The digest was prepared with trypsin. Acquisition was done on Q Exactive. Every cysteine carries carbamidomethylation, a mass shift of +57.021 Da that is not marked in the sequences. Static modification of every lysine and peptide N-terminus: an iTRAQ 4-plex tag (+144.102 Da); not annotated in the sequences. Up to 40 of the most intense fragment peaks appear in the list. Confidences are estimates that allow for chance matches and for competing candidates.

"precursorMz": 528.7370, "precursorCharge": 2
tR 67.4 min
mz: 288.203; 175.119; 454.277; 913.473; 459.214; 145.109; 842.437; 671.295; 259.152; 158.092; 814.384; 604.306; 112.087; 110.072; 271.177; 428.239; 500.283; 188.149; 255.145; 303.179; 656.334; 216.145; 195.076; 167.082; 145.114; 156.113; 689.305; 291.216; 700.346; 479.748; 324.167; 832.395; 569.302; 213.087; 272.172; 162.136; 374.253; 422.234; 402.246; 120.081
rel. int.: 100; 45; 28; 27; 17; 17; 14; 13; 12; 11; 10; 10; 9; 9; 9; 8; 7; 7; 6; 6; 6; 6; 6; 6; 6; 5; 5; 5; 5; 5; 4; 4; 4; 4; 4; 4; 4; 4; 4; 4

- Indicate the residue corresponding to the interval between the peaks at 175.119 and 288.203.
  The gap is 113.084, which matches leucine or isoleucine (L/I), residue mass 113.084.

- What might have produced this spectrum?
  NMS(ph)PDLR
Estimated probability: 99%

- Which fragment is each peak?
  [(288.203, "y2"), (175.119, "y1"), (459.214, "b3-H3PO4"), (145.109, "whole tag"), (671.295, "b5-H3PO4"), (259.152, "b1"), (158.092, "y1-NH3"), (112.087, "imm. R-NH3"), (271.177, "y2-NH3"), (500.283, "y4"), (700.346, "y6-H3PO4"), (479.748, "precursor-H3PO4++"), (569.302, "y5-H3PO4"), (213.087, "int PD")]

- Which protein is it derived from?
  Gamma-adducin (Add3, Q9QYB5), residues 40 to 46.